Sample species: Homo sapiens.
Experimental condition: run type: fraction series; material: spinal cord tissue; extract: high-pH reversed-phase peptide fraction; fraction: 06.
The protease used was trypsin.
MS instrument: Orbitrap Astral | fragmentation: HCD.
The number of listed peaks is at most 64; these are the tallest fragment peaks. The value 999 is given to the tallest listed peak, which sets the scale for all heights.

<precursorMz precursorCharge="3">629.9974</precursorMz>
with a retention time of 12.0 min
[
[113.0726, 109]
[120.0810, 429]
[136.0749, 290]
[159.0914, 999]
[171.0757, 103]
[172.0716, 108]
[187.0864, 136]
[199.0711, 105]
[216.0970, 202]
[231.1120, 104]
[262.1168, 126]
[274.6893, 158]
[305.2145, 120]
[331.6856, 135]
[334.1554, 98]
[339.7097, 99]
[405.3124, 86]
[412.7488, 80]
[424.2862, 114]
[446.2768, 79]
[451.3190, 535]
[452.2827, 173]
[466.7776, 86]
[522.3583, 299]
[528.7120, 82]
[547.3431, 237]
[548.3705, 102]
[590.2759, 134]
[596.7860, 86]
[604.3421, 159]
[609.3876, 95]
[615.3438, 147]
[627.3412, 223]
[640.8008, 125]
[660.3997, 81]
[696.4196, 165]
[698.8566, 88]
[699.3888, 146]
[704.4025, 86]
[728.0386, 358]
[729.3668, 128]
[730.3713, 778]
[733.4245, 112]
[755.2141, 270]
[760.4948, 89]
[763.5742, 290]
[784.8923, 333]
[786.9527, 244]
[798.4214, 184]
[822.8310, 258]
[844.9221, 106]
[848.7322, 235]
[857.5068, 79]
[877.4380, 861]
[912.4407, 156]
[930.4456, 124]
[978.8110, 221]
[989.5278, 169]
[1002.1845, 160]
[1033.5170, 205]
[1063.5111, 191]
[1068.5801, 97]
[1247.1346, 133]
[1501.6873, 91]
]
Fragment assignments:
120.0810  imm(F)
136.0749  imm(Y)
159.0914  imm(W)
305.2145  tag ion
334.1554  int. FW
339.7097  y4-H2O++
424.2862  a1
451.3190  y1
452.2827  b1
522.3583  y2
609.3876  y3
615.3438  b2
696.4196  y4
730.3713  b3
877.4380  b4
1063.5111  b5
Matches: {"[TMTpro]-FYDFWESSAK[TMTpro]": "99%"}
Mods: a TMTpro tag on the N-terminus and a TMTpro tag on K10
Molecular formula: C78[13C]14H128N14[15N]4O24
Calculated mass: 1886.9700 Da
Explained intensity: 43%
Bonds covered: 9 of 9
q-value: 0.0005
Protein match: Serine/threonine-protein kinase WNK2 (WNK2, Q9Y3S1)
Organism: Homo sapiens
Observed mass: 1886.970 Da